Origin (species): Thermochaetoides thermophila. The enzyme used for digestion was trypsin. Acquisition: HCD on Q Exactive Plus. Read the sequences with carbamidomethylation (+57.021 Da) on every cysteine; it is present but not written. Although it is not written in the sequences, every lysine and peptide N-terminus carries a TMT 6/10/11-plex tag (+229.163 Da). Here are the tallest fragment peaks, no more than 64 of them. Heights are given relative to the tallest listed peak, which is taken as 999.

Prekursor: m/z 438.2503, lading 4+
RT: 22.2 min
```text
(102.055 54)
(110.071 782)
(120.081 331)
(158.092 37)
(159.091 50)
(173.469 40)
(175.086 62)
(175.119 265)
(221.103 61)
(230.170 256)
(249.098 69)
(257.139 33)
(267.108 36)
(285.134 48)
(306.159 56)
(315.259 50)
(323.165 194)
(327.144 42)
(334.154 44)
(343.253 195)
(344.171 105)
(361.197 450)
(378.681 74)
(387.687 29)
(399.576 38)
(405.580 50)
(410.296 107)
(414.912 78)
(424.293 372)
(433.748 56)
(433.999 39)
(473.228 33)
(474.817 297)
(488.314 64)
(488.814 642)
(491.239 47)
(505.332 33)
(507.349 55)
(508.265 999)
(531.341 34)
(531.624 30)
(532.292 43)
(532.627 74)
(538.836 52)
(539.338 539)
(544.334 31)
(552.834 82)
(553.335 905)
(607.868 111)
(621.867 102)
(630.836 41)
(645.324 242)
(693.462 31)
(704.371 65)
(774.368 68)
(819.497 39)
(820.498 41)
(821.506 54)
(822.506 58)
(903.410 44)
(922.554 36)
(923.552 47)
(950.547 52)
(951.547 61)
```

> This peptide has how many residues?
9 residues in total.

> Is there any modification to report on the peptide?
No, nothing to report.

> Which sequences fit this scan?
1) LFKEEHFWR - 0.99

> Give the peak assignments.
y(1) 175.119
y(2) 361.197
y(3) 508.265
y(4) 645.324
y(4)^2 323.165
y(5) 774.368
y(5)^2 387.687
y(6) 903.410
y(7)^2 630.836
y(8)^2 704.371
b(1) 343.253
b(3)^2 424.293
b(4)^2 488.814
b(5)^2 553.335
b(6)^2 621.867
b(6)^3 414.912
y(1)-NH3 158.092
y(2)-NH3 344.171
y(3)-NH3 491.239
y(5)-H2O^2 378.681
b(5)-H2O^2 544.334
a(1) 315.259
precursor-H2O^4 433.748
internal EH-H2O 249.098
internal HF-CO 257.139
internal EH 267.108
internal HF 285.134
internal FW-CO 306.159
internal FW 334.154
internal FK 505.332
imm(E) 102.055
imm(H) 110.071
imm(F) 120.081
imm(W) 159.091
intact tag 230.170
precursor-H2O^4+i 433.999